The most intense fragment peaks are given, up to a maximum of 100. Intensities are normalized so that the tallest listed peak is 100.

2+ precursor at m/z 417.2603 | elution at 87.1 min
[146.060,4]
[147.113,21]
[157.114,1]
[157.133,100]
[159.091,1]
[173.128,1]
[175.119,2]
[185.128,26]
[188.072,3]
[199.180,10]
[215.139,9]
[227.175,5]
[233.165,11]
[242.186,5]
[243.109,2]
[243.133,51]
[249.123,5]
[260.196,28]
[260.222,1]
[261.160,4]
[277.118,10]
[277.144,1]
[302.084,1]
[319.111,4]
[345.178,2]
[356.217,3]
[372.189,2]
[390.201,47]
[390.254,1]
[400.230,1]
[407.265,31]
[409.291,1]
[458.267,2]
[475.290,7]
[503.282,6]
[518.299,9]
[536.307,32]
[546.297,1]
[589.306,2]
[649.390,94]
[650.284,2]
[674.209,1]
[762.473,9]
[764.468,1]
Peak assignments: 147.113 [y_1], 157.133 [a_2], 185.128 [b_2], 199.180 [internal-IL-CO], 227.175 [internal-IL], 233.165 [internal-LF-CO], 249.123 [internal-FE-CO], 261.160 [internal-LF], 277.118 [internal-FE], 372.189 [internal-LFE-H2O], 390.201 [internal-LFE], 503.282 [internal-LLFE], 518.299 [y_4-H2O], 536.307 [y_4], 649.390 [y_5], 762.473 [y_6]
Best candidate: AILLFEK
Confidence: medium, 70%
Could also be: ALLLFEK (very low, 5%); ALIIFEK (very low, 5%)
Observed mass: 832.506 Da

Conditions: organism=Rattus norvegicus. Sample details: material: beta cell line (insulinoma cells); extract: anti-FLAG co-immunoprecipitate, on-bead tryptic digest. The proteins underwent trypsin digestion. Which instrument and fragmentation? Q Exactive and HCD.